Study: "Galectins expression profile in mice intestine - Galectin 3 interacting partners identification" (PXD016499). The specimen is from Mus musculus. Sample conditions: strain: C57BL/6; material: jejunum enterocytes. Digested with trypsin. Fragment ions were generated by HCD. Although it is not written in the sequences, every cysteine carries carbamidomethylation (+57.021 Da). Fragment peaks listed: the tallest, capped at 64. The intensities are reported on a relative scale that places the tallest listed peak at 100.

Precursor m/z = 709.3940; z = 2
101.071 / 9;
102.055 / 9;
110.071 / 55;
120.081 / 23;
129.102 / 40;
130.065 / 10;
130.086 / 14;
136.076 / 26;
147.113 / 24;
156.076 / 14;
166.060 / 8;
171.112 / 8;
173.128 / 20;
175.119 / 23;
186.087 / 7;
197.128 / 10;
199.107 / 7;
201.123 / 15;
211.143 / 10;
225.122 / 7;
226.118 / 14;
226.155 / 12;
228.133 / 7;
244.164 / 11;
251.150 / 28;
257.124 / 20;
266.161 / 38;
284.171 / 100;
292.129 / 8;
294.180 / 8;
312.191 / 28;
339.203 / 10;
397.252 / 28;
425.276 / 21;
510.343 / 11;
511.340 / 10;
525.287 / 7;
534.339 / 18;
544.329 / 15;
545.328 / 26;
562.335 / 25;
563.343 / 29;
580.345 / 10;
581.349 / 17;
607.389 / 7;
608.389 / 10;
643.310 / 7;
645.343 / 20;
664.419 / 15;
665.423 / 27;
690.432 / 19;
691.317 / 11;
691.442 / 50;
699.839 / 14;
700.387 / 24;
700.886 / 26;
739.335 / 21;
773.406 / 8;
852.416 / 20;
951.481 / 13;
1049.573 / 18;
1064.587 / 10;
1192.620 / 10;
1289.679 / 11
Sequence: KPQLVIGGESFSR
Confidence in the match: firm
Not ruled out: none in contention
Chemical formula: C63H104N18O19 | Calculated monoisotopic mass: 1416.7725 Da | Error: +0.7 ppm | Bonds covered: 7 of 12 | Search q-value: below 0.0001 | Protein match: Phospholipase ABHD3 (Abhd3, Q91ZH7) | Location: 55-67 | Neutral mass: 1416.773 Da
Ions assigned: 175.119 = y1 +R, 739.335 = y7, 852.416 = y8 +I, 951.481 = y9 +V, 1192.620 = y11 +QL, 1289.679 = y12 +P, 645.343 = y12^2, 226.155 = b2 +KP, 397.252 = b8^2, 700.387 = precursor-H2O^2, 700.886 = precursor-NH3^2, 228.133 = int(IGG), 339.203 = int(PQL), 101.071 = immonium Q, 102.055 = immonium E, 120.081 = immonium F